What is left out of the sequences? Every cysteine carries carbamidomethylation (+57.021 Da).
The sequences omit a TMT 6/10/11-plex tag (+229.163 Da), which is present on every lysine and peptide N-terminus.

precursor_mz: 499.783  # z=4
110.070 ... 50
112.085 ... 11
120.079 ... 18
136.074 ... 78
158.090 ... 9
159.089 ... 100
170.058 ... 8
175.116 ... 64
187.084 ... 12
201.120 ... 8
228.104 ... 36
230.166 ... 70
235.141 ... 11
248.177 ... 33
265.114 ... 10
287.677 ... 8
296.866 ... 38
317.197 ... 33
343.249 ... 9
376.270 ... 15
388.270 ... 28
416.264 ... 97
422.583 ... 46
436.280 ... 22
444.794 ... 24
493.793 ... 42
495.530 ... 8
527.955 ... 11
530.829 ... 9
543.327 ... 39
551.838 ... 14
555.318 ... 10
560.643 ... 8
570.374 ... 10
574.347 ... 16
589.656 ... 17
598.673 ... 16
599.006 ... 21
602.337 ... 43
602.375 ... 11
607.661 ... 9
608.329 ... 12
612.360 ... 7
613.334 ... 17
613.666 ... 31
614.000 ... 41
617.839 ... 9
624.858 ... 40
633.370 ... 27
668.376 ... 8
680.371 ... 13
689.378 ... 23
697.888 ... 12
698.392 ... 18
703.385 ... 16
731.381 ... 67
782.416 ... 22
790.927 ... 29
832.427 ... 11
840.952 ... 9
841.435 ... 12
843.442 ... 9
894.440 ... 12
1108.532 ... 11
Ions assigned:
  175.116 y1 +R
  444.794 y5^2
  296.866 y5^3
  551.838 y7^2 +VD
  633.370 y8^2 +Y
  422.583 y8^3
  697.888 y9^2 +E
  790.927 y10^2 +W
  560.643 y11^3 +V
  317.197 b1 +S
  416.264 b2 +V
  602.337 b3 +W
  731.381 b4 +E
  894.440 b5 +Y
  1108.532 b7 +VD
  158.090 y1-17
  602.375 y3-17
  436.280 y5-17^2
  493.793 y6-17^2
  543.327 y7-17^2
  624.858 y8-17^2
  689.378 y9-17^2
  782.416 y10-17^2
  388.270 a2
  574.347 a3
  703.385 a4
  495.530 precursor-17^4
  201.120 internal LS
  112.085 imm. R-17
  136.074 imm. Y
  159.089 imm. W
  230.166 intact tag
  698.392 y9^2+i
Best match: SVWEYVDRLSKR
Chance of being right: 0.99
Chemical formula: C85[13C]8H148N22[15N]2O24 | Calculated mass: 1995.1307 Da | Explained intensity: 69% | Bond coverage: 7 of 11 | Taxon: Mus musculus | Precursor neutral mass: 1995.103 Da | Residues whose order the peaks leave open: V6-D7, R8-K11

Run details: Source species: Mus musculus. Enzyme: trypsin. How were the spectra acquired? On Orbitrap Exploris 240, using HCD.